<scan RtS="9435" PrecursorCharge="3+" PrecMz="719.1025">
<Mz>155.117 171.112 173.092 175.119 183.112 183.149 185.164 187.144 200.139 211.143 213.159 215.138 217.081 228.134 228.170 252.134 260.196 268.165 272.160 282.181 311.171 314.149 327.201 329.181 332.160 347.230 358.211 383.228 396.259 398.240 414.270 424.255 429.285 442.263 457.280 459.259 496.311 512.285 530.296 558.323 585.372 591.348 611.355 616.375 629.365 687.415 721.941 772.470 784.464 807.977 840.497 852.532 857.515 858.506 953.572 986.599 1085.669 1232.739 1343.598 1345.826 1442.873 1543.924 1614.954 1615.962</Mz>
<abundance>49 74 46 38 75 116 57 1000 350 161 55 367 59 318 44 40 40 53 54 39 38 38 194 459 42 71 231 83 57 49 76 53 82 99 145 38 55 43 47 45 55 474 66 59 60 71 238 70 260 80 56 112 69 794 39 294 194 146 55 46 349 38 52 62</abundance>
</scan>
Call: TLNLVATPLFVKPGIPFSIK (confident)
Modifications: none
Mass error: +1.9 ppm
Explained intensity: 86%
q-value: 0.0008
Neutral mass: 2154.286 Da
Cleavage: one end was not made by the enzyme
Fragment ions: y2 +IK (260.20), y3 +S (347.23), y5 +PF (591.35), y8 +PGI (858.51), y9 +K (986.60), y10 +V (1085.67), y11 +F (1232.74), y12 +L (1345.83), y13 +P (1442.87), y13^2 (721.94), y14 +T (1543.92), y14^2 (772.47), y15 +A (1614.95), y15^2 (807.98), y16^2 +V (857.52), b2 +TL (215.14), b3 +N (329.18), b4 +L (442.26), y8-18 (840.50), b3-18 (311.17), b4-18 (424.26), a2 (187.14), a4 (414.27), internal VA (171.11), internal AT (173.09), internal PL-28 (183.15), internal LV-28 (185.16), internal LN-28 (200.14), internal PL (211.14), internal LV (213.16), internal LN (228.13), internal VK (228.17), internal PGI (268.17), internal VAT (272.16), internal PFS-18 (314.15), internal NLV (327.20), internal PFS (332.16), internal PLF (358.21), internal ATPL (383.23), internal KPGI (396.26), internal NLVA (398.24), internal PLFV (457.28), internal TPLF (459.26), internal PGIPF (512.29), internal PLFVK (585.37), y15 isotope (1615.96)

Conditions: The protease used was trypsin. Instrument: Q Exactive Plus.